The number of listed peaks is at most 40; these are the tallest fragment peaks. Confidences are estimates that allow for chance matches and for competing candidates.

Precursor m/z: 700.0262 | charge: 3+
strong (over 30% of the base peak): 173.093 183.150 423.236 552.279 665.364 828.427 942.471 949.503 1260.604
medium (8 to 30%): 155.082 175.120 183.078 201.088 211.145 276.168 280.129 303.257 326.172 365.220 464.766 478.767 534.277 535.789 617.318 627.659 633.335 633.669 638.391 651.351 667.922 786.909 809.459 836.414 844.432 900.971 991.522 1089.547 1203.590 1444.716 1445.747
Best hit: EAPIDKK[+56.0262]GNFNYIEFTR
P(correct): 65%
Close rivals: EAPIDK[+56.0262]KGNFNYIEFTR (25%)
Neutral mass: 2097.057 Da
Assigned peaks for the first candidate: 175.120 = y1, 276.168 = y2, 423.236 = y3, 552.279 = y4, 665.364 = y5, 828.427 = y6, 942.471 = y7, 1089.547 = y8, 1203.590 = y9, 1260.604 = y10, 1444.716 = y11, 786.909 = y12++, 844.432 = y13++, 900.971 = y14++, 949.503 = y15++, 633.335 = y15+++, 201.088 = b2, 183.078 = b2-H2O, 280.129 = b3-H2O, 991.522 = b9-H2O, 173.093 = a2, 183.150 = internal PI-CO, 211.145 = internal PI, 326.172 = internal PID, 638.391 = internal PIDKK[+56.0262], 633.669 = y15+++ isotope

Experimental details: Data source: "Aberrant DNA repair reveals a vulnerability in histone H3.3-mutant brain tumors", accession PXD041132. The sample was taken from Homo sapiens. Sample details: strain: U2OS; material: cells (histone gel bands from total extract). Enzyme used for proteolysis: trypsin. How were the spectra acquired? On Q Exactive HF, using HCD.